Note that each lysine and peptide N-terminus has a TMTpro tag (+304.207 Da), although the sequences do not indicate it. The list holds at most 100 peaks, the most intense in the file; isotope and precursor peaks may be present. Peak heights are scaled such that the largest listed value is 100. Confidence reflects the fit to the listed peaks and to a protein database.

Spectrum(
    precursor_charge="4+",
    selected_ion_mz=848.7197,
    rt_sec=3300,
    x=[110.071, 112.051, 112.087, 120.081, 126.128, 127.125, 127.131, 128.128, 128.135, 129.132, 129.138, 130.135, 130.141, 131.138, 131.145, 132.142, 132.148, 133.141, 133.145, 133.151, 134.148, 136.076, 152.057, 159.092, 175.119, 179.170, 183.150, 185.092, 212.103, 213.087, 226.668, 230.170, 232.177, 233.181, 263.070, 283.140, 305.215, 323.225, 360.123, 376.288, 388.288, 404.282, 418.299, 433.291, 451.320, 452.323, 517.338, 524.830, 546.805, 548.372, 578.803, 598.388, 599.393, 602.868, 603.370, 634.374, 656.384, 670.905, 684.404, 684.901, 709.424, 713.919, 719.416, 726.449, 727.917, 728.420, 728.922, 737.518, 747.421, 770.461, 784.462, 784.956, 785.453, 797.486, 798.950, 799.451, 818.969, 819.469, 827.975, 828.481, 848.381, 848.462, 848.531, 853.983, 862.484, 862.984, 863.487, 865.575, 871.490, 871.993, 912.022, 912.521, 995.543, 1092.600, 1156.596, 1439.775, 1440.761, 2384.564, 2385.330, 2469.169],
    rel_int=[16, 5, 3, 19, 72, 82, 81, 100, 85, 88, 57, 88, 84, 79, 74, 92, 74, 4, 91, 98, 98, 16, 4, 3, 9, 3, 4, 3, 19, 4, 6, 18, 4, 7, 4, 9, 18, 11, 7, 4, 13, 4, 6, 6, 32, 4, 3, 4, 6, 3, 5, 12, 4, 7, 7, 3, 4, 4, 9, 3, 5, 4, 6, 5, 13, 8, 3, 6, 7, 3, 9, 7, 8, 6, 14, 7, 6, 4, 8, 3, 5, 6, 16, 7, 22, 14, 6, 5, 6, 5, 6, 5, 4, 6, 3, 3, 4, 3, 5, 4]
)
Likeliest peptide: KQPAGNYSLSSVLPNAPDM[+15.9949]AQFK (very strong, 99%)
Calculated mass: 3390.8427 Da
Explained intensity: 86%
Bond coverage: 14 of 22
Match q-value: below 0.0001
Neutral mass: 3390.850 Da
Residues whose order the peaks leave open: P3-A4, G5-N6, V12-A16, P17-M19
What each peak is: tag reporter (128.128), tag reporter (134.148), tag reporter (133.151), tag reporter (132.142), tag reporter (133.145), tag reporter (129.132), tag reporter (130.135), tag reporter (128.135), tag reporter (130.141), tag reporter (127.125), tag reporter (127.131), tag reporter (131.138), tag reporter (132.148), tag reporter (131.145), tag reporter (126.128), tag reporter (129.138), y1 (451.320), b11-H2O++ (862.484), Imm-F (120.081), cleaved tag (305.215), Imm-Y (136.076), b11-H2O++ M+1 (862.984), b8++ (727.917), y2 (598.388), b9++ (784.462), internal PNA (283.140), b7++ (684.404), b10++ (827.975), b8++ M+1 (728.420), b6++ (602.868), internal PDM[+15.9949] (360.123), b6++ M+1 (603.370), b10-H2O++ (818.969), b12-H2O++ (912.022), b11++ (871.490), y7-CH4SO (1092.600), b2++ (433.291), b1 (737.518), y4 (797.486), b11-H2O++ M+2 (863.487), y7-CH4SO++ (546.805), b2 (865.575), y3 (726.449), b11++ M+1 (871.993), y7++ (578.803), y3-NH3 (709.424), b12-H2O++ M+1 (912.521), tag reporter (133.141), b10-H2O++ M+1 (819.469), y1 M+1 (452.323), y2 M+1 (599.393), y6-CH4SO (995.543), b4++ (517.338), b8++ M+2 (728.922), b7++ M+1 (684.901), y7 (1156.596), b10++ M+1 (828.481)

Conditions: Organism(s): Homo sapiens. The peptides result from digestion with trypsin. MS/MS on Orbitrap Exploris 480, fragmentation by HCD.